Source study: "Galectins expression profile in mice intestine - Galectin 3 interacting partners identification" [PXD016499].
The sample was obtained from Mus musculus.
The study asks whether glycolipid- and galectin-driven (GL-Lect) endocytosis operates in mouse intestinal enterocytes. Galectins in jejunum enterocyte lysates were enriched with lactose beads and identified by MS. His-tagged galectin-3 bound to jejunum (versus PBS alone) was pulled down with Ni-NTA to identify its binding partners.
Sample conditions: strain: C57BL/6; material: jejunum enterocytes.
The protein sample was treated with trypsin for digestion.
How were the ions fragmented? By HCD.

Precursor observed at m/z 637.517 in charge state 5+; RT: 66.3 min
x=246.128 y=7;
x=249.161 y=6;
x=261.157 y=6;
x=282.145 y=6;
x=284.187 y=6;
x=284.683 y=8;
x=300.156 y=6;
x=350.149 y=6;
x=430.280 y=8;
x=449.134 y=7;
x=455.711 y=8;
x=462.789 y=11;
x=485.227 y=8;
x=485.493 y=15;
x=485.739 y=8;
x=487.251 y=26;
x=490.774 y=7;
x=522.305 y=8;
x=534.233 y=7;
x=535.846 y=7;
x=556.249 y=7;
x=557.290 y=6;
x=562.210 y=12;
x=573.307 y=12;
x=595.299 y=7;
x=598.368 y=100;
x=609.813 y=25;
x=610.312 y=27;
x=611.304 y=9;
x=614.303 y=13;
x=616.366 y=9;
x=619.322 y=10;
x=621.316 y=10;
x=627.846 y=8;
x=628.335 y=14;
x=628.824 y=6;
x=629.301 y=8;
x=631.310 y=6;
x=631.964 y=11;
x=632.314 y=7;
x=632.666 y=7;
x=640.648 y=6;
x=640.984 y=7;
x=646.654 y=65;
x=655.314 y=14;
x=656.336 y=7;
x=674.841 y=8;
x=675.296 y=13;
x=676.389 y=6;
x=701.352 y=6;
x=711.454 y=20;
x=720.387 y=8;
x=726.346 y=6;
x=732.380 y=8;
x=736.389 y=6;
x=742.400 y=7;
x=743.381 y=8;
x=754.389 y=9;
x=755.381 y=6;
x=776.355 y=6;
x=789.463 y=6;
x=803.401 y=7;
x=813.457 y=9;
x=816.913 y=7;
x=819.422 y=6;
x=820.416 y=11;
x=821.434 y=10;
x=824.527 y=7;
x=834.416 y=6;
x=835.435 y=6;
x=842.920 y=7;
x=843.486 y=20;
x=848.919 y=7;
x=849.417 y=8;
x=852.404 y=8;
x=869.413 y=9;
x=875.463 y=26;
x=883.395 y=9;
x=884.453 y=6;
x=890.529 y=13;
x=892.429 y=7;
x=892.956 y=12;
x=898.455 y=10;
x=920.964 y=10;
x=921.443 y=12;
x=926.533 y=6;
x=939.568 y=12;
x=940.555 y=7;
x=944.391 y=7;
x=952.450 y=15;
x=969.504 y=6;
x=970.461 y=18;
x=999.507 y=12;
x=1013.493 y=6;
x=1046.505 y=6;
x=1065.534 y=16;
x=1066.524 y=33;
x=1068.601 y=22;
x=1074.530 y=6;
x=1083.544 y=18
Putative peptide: GDVFHVVDTLYPGSGPGHGHSSHGGLWLAAR
Confidence in the match: 0.99
Alternatives: none
PTMs: none | Chemical formula: C143H207N43O41 | Theoretical neutral mass: 3182.5435 Da | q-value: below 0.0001 | Taxon: Mus musculus | Measured neutral mass: 3182.549 Da | Order not shown by the fragments: G1-H5, P16-G17, G19-S22, G24-L26, L28-R31
What each peak is: 430.280 y4; 485.739 b9++; 490.774 y9++; 556.249 b5; 595.299 y18+++; 614.303 y19+++; 616.366 y5; 646.654 y20+++; 655.314 b6; 674.841 y13++; 736.389 b7-H2O; 743.381 y14++; 754.389 b7; 820.416 y16++; 843.486 y8; 848.919 y17++; 849.417 y17++ isotope; 869.413 b8; 892.429 y18++; 920.964 y19++; 952.450 b9-H2O; 970.461 b9; 1065.534 b10-H2O; 1083.544 b10
Another precursor seems to contribute: GM[Oxidation]EDLIPLVNR, 2+, precursor 636.83. Ions: 449.134 b4; 598.368 y5; 711.454 y6; 939.568 y8; 1068.601 y9